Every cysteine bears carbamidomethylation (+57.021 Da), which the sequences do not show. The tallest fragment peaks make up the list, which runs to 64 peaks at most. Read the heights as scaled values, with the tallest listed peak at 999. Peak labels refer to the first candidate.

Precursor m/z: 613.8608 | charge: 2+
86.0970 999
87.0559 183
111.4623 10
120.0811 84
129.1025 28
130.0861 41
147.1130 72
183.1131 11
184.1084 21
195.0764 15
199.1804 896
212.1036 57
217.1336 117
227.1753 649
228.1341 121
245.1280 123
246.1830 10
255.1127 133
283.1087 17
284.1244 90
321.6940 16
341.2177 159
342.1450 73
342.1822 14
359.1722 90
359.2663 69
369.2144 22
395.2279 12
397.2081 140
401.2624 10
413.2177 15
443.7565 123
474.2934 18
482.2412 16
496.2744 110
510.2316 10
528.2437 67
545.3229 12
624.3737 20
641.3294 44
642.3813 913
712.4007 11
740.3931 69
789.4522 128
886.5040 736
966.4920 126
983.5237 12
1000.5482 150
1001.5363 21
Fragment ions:
  147.1130 y1
  246.1830 y2
  359.2663 y3
  474.2934 y4
  545.3229 y5
  642.3813 y6
  321.6940 y6^2
  789.4522 y7
  395.2279 y7^2
  886.5040 y8
  443.7565 y8^2
  1000.5482 y9
  227.1753 b2
  341.2177 b3
  129.1025 y1-H2O
  130.0861 y1-NH3
  624.3737 y6-H2O
  983.5237 y9-NH3
  199.1804 a2
  184.1084 internal-NP-CO
  212.1036 internal-NP
  217.1336 internal-PF-CO
  228.1341 internal-LN
  245.1280 internal-PF
  284.1244 internal-PAD
  342.1822 internal-PFP
  359.1722 internal-NPF
  397.2081 internal-PADL
  413.2177 internal-PFPA
  496.2744 internal-PADLV
  528.2437 internal-PFPAD
  641.3294 internal-PFPADL
  86.0970 L/I immonium
  87.0559 N immonium
  120.0811 F immonium
Proposed peptide: LLNPFPADLVK
P(correct): 99%
Modified residues: none
Elemental formula: C59H95N13O15
Monoisotopic mass: 1225.7071 Da
Precursor error: -0.0 ppm
Explained intensity: 92%
Cleavages seen: 9 of 10
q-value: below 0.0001
Neutral mass: 1225.707 Da

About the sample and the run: The sample analysed here came from Nitrososphaera viennensis EN76. The digest was prepared with trypsin. The instrument was Q Exactive Plus. Peaks come from MaxQuant's processed lists, in which most multiply charged fragments are given as 1+.